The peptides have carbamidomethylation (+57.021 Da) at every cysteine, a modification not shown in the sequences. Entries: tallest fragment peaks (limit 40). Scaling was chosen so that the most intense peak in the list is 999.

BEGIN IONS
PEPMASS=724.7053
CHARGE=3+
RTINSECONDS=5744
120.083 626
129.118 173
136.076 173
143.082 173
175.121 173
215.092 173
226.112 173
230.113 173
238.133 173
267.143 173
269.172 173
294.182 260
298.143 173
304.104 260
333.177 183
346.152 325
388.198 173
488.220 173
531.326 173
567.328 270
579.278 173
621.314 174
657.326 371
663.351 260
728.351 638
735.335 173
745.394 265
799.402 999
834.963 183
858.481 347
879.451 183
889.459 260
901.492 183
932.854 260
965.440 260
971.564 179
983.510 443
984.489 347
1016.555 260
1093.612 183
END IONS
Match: AGYPDKIIIGMDVAASEFFK (90%)
Elemental formula: C101H154N22O29S
Monoisotopic mass: 2171.0973 Da
Precursor error: -1.5 ppm
Cleavages seen: 8 of 19
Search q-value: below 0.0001
Peak assignments: 120.083 = Imm-F, 136.076 = Imm-Y, 230.113 = int AAS, 294.182 = y2, 657.326 = y5, 728.351 = y6, 745.394 = b7, 799.402 = y7, 834.963 = y15++, 858.481 = b8, 971.564 = b9

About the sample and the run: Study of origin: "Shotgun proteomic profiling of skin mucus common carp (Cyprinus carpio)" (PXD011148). Organism of origin: Cyprinus carpio. Recorded for this sample: material: skin mucus; treatment: non-exposed control; group: non-exposed control. Cleaved with trypsin. Source instrument: TripleTOF 5600.